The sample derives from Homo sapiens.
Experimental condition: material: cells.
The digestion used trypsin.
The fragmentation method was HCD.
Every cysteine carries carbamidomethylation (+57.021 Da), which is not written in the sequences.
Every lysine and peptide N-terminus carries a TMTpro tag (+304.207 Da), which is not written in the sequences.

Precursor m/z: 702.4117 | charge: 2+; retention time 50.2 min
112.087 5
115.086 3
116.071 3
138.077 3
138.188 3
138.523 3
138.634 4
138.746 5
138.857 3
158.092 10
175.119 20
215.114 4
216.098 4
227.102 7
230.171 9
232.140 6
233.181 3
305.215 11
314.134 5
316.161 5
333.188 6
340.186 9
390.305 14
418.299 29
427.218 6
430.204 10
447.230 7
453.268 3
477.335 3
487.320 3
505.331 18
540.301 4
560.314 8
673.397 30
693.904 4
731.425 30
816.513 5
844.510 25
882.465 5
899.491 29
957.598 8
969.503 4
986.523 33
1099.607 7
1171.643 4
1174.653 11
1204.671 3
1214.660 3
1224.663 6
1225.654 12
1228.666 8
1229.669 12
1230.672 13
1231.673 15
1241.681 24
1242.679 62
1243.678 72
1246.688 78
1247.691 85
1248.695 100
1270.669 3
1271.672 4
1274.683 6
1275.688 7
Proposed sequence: LSPELLNTGR (prob. 99%)
Elemental formula: C55[13C]7H107N15[15N]2O19 | Theoretical neutral mass: 1402.8105 Da | Error: -1.2 ppm | Intensity explained: 38% | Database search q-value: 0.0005 | Species: Homo sapiens | Residues the ladder does not order: P3-E4
Ions assigned:
112.087 5 imm(R-NH3)
115.086 3 ?
116.071 3 ?
138.077 3 ?
138.188 3 ?
138.523 3 ?
138.634 4 ?
138.746 5 ?
138.857 3 ?
158.092 10 y1-NH3
175.119 20 y1
215.114 4 y2-NH3
216.098 4 ?
227.102 7 ?
230.171 9 ?
232.140 6 y2
233.181 3 ?
305.215 11 intact tag
314.134 5 internal-SPE
316.161 5 y3-NH3
333.188 6 y3
340.186 9 internal-PEL
390.305 14 a1
418.299 29 b1
427.218 6 internal-SPEL
430.204 10 y4-NH3
447.230 7 y4
453.268 3 internal-PELL
477.335 3 a2
487.320 3 b2-H2O
505.331 18 b2
540.301 4 ?
560.314 8 y5
673.397 30 y6
693.904 4 prec-NH3^2+
731.425 30 b4
816.513 5 a5
844.510 25 b5
882.465 5 y8-NH3
899.491 29 y8
957.598 8 b6
969.503 4 y9-NH3
986.523 33 y9
1099.607 7 ?
1171.643 4 ?
1174.653 11 ?
1204.671 3 ?
1214.660 3 ?
1224.663 6 ?
1225.654 12 ?
1228.666 8 ?
1229.669 12 ?
1230.672 13 ?
1231.673 15 ?
1241.681 24 ?
1242.679 62 ?
1243.678 72 ?
1246.688 78 ?
1247.691 85 ?
1248.695 100 ?
1270.669 3 ?
1271.672 4 ?
1274.683 6 ?
1275.688 7 ?